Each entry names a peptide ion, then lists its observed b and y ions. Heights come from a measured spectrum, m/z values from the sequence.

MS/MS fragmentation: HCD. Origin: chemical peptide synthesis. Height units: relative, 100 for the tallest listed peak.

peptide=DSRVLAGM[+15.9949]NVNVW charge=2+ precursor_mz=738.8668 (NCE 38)
m/z 203.066 | abundance 3 | ann b2; m/z 205.097 | abundance 100 | ann y1; m/z 304.166 | abundance 28 | ann y2; m/z 350.193 | abundance 10 | ann b7²⁺; m/z 359.167 | abundance 35 | ann b3;
m/z 423.711 | abundance 23 | ann b8²⁺; m/z 458.236 | abundance 27 | ann b4; m/z 480.732 | abundance 10 | ann b9²⁺; m/z 530.266 | abundance 13 | ann b10²⁺; m/z 571.320 | abundance 62 | ann b5;
m/z 636.822 | abundance 3 | ann b12²⁺; m/z 642.357 | abundance 63 | ann b6; m/z 699.378 | abundance 69 | ann b7; m/z 846.414 | abundance 50 | ann b8; m/z 960.457 | abundance 61 | ann b9;
m/z 1059.525 | abundance 12 | ann b10; m/z 1173.568 | abundance 22 | ann b11; m/z 1272.636 | abundance 2 | ann b12

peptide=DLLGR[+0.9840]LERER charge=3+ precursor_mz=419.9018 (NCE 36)
m/z 175.119 | abundance 100 | ann y1; m/z 229.118 | abundance 51 | ann b2; m/z 230.635 | abundance 29 | ann y3²⁺; m/z 295.156 | abundance 5 | ann y4²⁺; m/z 304.162 | abundance 18 | ann y2;
m/z 351.698 | abundance 27 | ann y5²⁺; m/z 458.752 | abundance 69 | ann y7²⁺; m/z 460.263 | abundance 9 | ann y3; m/z 515.294 | abundance 89 | ann y8²⁺; m/z 589.305 | abundance 7 | ann y4;
m/z 702.389 | abundance 6 | ann y5

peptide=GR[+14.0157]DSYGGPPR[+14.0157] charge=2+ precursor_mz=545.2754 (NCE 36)
m/z 189.135 | abundance 18 | ann y1; m/z 228.146 | abundance 5 | ann b2; m/z 286.187 | abundance 2 | ann y2; m/z 343.172 | abundance 13 | ann b3; m/z 354.159 | abundance 4 | ann b7²⁺;
m/z 383.240 | abundance 9 | ann y3; m/z 402.685 | abundance 5 | ann b8²⁺; m/z 430.204 | abundance 3 | ann b4; m/z 440.262 | abundance 10 | ann y4; m/z 451.212 | abundance 3 | ann b9²⁺;
m/z 497.283 | abundance 35 | ann y5; m/z 516.765 | abundance 2 | ann y9²⁺; m/z 593.268 | abundance 2 | ann b5; m/z 650.289 | abundance 7 | ann b6; m/z 660.346 | abundance 17 | ann y6;
m/z 707.311 | abundance 100 | ann b7; m/z 747.378 | abundance 32 | ann y7; m/z 804.363 | abundance 7 | ann b8; m/z 862.405 | abundance 40 | ann y8; m/z 901.416 | abundance 7 | ann b9

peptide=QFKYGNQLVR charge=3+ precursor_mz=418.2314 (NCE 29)
m/z 175.119 | abundance 43 | ann y1; m/z 274.187 | abundance 100 | ann y2; m/z 276.134 | abundance 3 | ann b2; m/z 369.682 | abundance 4 | ann b6²⁺; m/z 387.271 | abundance 61 | ann y3;
m/z 489.280 | abundance 11 | ann y8²⁺; m/z 515.330 | abundance 26 | ann y4; m/z 562.814 | abundance 4 | ann y9²⁺; m/z 624.314 | abundance 6 | ann b5; m/z 629.373 | abundance 6 | ann y5;
m/z 686.394 | abundance 16 | ann y6; m/z 738.357 | abundance 6 | ann b6; m/z 849.458 | abundance 17 | ann y7

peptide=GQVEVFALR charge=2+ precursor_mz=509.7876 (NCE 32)
m/z 175.119 | abundance 20 | ann y1; m/z 186.087 | abundance 100 | ann b2; m/z 285.156 | abundance 14 | ann b3; m/z 288.203 | abundance 7 | ann y2; m/z 359.240 | abundance 13 | ann y3;
m/z 414.198 | abundance 5 | ann b4; m/z 417.248 | abundance 1 | ann y7²⁺; m/z 506.309 | abundance 49 | ann y4; m/z 513.267 | abundance 1 | ann b5; m/z 605.377 | abundance 55 | ann y5;
m/z 734.420 | abundance 95 | ann y6; m/z 833.488 | abundance 94 | ann y7

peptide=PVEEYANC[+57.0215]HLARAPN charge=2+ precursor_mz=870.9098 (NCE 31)
m/z 133.061 | abundance 4 | ann y1; m/z 197.128 | abundance 24 | ann b2; m/z 230.114 | abundance 35 | ann y2; m/z 301.151 | abundance 13 | ann y3; m/z 326.171 | abundance 33 | ann b3;
m/z 455.214 | abundance 100 | ann b4; m/z 457.252 | abundance 24 | ann y4; m/z 528.289 | abundance 33 | ann y5; m/z 562.275 | abundance 6 | ann y10²⁺; m/z 618.277 | abundance 16 | ann b5;
m/z 641.373 | abundance 25 | ann y6; m/z 643.807 | abundance 11 | ann y11²⁺; m/z 689.314 | abundance 14 | ann b6; m/z 708.328 | abundance 10 | ann y12²⁺; m/z 720.838 | abundance 28 | ann b12²⁺;
m/z 756.357 | abundance 24 | ann b13²⁺; m/z 772.849 | abundance 24 | ann y13²⁺; m/z 1052.505 | abundance 27 | ann y9; m/z 1100.447 | abundance 24 | ann b9; m/z 1123.542 | abundance 37 | ann y10;
m/z 1213.531 | abundance 15 | ann b10; m/z 1284.568 | abundance 6 | ann b11; m/z 1286.606 | abundance 34 | ann y11; m/z 1415.648 | abundance 10 | ann y12; m/z 1511.706 | abundance 8 | ann b13;
m/z 1544.691 | abundance 15 | ann y13

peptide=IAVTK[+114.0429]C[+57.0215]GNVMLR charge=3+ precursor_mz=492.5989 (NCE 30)
m/z 175.119 | abundance 24 | ann y1; m/z 185.128 | abundance 65 | ann b2; m/z 284.197 | abundance 6 | ann b3; m/z 288.203 | abundance 16 | ann y2; m/z 345.192 | abundance 2 | ann y6²⁺;
m/z 385.245 | abundance 2 | ann b4; m/z 419.243 | abundance 49 | ann y3; m/z 518.312 | abundance 21 | ann y4; m/z 529.277 | abundance 2 | ann b9²⁺; m/z 546.276 | abundance 52 | ann y8²⁺;
m/z 596.800 | abundance 90 | ann y9²⁺; m/z 632.355 | abundance 13 | ann y5; m/z 646.334 | abundance 38 | ann y10²⁺; m/z 681.853 | abundance 28 | ann y11²⁺; m/z 689.376 | abundance 56 | ann y6;
m/z 849.407 | abundance 100 | ann y7; m/z 1091.545 | abundance 17 | ann y8; m/z 1192.593 | abundance 9 | ann y9

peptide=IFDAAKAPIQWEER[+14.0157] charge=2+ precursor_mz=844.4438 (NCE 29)
m/z 189.135 | abundance 7 | ann y1; m/z 261.160 | abundance 6 | ann b2; m/z 318.177 | abundance 8 | ann y2; m/z 376.187 | abundance 17 | ann b3; m/z 447.220 | abundance 13 | ann y3;
m/z 486.251 | abundance 4 | ann y7²⁺; m/z 518.261 | abundance 16 | ann b5; m/z 585.817 | abundance 10 | ann y9²⁺; m/z 621.338 | abundance 6 | ann b11²⁺; m/z 633.299 | abundance 2 | ann y4;
m/z 646.356 | abundance 7 | ann b6; m/z 656.854 | abundance 9 | ann y11²⁺; m/z 714.367 | abundance 12 | ann y12²⁺; m/z 717.393 | abundance 35 | ann b7; m/z 761.358 | abundance 3 | ann y5;
m/z 787.902 | abundance 7 | ann y13²⁺; m/z 874.442 | abundance 2 | ann y6; m/z 971.495 | abundance 100 | ann y7; m/z 1042.532 | abundance 69 | ann y8; m/z 1055.588 | abundance 1 | ann b10;
m/z 1170.627 | abundance 26 | ann y9; m/z 1241.664 | abundance 12 | ann y10; m/z 1312.701 | abundance 3 | ann y11; m/z 1427.728 | abundance 5 | ann y12

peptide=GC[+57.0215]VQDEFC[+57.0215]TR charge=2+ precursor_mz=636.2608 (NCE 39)
m/z 175.119 | abundance 27 | ann y1; m/z 218.059 | abundance 100 | ann b2; m/z 276.167 | abundance 17 | ann y2; m/z 317.128 | abundance 8 | ann b3; m/z 436.197 | abundance 25 | ann y3;
m/z 583.266 | abundance 48 | ann y4; m/z 712.308 | abundance 63 | ann y5; m/z 827.335 | abundance 64 | ann y6; m/z 955.394 | abundance 47 | ann y7; m/z 1054.462 | abundance 29 | ann y8